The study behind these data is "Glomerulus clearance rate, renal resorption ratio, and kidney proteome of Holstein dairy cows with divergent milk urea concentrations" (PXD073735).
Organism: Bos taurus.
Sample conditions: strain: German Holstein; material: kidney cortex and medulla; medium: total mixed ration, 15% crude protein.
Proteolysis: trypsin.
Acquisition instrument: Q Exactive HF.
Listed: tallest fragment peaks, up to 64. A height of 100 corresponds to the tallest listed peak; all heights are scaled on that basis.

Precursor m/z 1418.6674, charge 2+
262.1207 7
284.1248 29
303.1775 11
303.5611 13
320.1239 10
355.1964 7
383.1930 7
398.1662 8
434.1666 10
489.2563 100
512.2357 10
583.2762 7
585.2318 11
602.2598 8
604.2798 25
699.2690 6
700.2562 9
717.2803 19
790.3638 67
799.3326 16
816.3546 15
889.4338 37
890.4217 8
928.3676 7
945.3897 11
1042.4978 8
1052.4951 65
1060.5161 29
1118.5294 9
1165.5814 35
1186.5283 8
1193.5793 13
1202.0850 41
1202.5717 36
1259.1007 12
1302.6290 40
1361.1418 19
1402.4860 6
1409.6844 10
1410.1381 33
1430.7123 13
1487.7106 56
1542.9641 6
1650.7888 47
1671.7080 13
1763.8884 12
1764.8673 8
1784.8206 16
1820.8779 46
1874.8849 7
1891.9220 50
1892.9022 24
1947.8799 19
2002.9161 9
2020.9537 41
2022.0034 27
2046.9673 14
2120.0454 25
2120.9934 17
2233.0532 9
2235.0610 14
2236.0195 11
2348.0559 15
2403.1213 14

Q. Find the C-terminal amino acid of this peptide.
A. R = arginine.

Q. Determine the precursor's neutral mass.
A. Neutral mass: 2835.320 Da; formula: (m/z − 1.00728) × 2.

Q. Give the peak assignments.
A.
303.1775 y2
489.2563 y3
604.2798 y4
790.3638 y5
889.4338 y6
1052.4951 y7
1165.5814 y8
1302.6290 y9
1430.7123 y10
1487.7106 y11
1650.7888 y12
1763.8884 y13
1820.8779 y14
1891.9220 y15
2020.9537 y16
2120.0454 y17
1060.5161 y17^2
2235.0610 y18
2403.1213 y20
1202.0850 y20^2
1259.1007 y21^2
1361.1418 y23^2
320.1239 b3
434.1666 b4
602.2598 b6
717.2803 b7
816.3546 b8
945.3897 b9
1186.5283 b12
1671.7080 b16
1784.8206 b17
1947.8799 b18
2046.9673 b19
2233.0532 b20
2348.0559 b21
1874.8849 y15-NH3
2002.9161 y16-H2O
1193.5793 y20-NH3^2
585.2318 b6-NH3
699.2690 b7-H2O
700.2562 b7-NH3
799.3326 b8-NH3
928.3676 b9-NH3
1410.1381 prec-NH3^2
262.1207 internal FN
284.1248 internal PAD
383.1930 internal PADV
398.1662 internal NPAD
512.2357 internal PADVE

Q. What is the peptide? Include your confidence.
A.
- DGFNPADVEAGLYGQHLYVWDWQR (very likely)

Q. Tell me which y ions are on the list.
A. y2, y3, y4, y5, y6, y7, y8, y9, y10, y11, y12, y13, y14, y15, y16, y17, y18, y20, y21 and y23.

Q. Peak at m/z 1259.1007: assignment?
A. m/z 1259.1007 is y21^2: the last 21 residues (NPADVEAGLYGQHLYVWDWQR), charge 2+.

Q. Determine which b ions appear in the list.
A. b3, b4, b6, b7, b8, b9, b12, b16, b17, b18, b19, b20 and b21.